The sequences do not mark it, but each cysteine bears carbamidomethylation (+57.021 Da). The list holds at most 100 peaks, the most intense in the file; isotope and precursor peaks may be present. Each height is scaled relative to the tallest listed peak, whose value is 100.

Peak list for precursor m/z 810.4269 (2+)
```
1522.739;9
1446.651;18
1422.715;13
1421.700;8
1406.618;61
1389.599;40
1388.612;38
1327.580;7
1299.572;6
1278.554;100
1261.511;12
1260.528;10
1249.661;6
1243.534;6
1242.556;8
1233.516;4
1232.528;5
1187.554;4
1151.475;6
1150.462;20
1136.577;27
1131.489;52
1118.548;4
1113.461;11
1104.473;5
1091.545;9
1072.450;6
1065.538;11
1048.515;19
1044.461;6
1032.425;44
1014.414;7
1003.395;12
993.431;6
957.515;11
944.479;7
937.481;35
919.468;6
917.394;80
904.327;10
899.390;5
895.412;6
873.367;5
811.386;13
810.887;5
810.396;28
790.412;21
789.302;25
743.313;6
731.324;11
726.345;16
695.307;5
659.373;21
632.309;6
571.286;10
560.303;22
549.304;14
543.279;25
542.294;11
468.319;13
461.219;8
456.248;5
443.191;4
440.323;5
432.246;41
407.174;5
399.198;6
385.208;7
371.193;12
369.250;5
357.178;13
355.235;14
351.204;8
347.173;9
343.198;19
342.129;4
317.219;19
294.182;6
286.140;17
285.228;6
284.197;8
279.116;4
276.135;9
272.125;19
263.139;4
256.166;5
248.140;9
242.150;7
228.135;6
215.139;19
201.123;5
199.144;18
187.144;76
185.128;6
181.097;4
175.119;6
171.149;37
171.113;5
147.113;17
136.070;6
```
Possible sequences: {"VVGDLAQFMVQN[+0.9840]GLK": "99%"}
PTMs: deamidation on N12 | Theoretical neutral mass: 1618.8389 Da | Precursor error: +0.2 ppm | Share of listed intensity explained: 30% | Bond coverage: 12 of 14 | Order taken from the database: G13-L14
Identified fragments: 147.113 y1 | 171.149 a2 | 199.144 b2 | 256.166 b3 | 272.125 internal VGD | 286.140 internal GDL | 317.219 y3 | 343.198 a4 | 347.173 internal AQF | 357.178 internal GDLA | 371.193 b4 | 385.208 internal VGDL | 407.174 internal QFM | 432.246 y4 | 543.279 y5-17 | 560.303 y5 | 659.373 y6 | 790.412 y7 | 937.481 y8 | 1048.515 y9-17 | 1065.538 y9 | 1136.577 y10 | 1249.661 y11 | 1421.700 y13 | 1422.715 y13+i

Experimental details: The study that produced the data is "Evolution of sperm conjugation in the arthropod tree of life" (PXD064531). Enzyme used for proteolysis: trypsin. Mass spectrometer used: Orbitrap Fusion Lumos.